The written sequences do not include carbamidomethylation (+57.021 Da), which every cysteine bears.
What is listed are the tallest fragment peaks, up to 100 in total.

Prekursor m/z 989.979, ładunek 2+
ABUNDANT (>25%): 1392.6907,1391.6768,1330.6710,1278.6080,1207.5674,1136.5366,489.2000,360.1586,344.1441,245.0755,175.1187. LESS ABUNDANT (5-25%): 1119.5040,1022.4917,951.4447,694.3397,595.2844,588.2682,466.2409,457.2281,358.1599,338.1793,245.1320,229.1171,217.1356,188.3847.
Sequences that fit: {"MLDEVLAANAEQVEQYR": "99%"}
Modifications: none | Elemental formula: C84H135N23O30S | Calculated monoisotopic mass: 1977.9466 Da | Share of listed intensity explained: 96% | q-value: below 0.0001 | From protein: Aspartyl/glutamyl-tRNA(Asn/Gln) amidotransferase subunit B (gatB, Q9HVT7) | Precursor neutral mass: 1977.943 Da
Identified fragments: 175.1187: y1, 217.1356: a2, 229.1171: internal-LD, 245.0755: internal-DE, 245.1320: b2, 338.1793: y2, 344.1441: internal-DEV, 358.1599: internal-LDE, 360.1586: b3, 457.2281: internal-LDEV, 466.2409: y3, 489.2000: b4, 588.2682: b5, 595.2844: y4, 694.3397: y5, 951.4447: y7, 1022.4917: y8, 1119.5040: y9-NH3, 1136.5366: y9, 1207.5674: y10, 1278.6080: y11, 1391.6768: y12, 1392.6907: y12 M+1

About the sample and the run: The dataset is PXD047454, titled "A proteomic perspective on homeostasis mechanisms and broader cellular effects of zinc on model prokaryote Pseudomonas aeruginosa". The sample originates from Pseudomonas aeruginosa PAO1. Recorded for this sample: material: cells; medium: M9 minimal medium; time: 16 h (mid-log phase). Digestion was done with trypsin. Analysis was carried out on Q Exactive.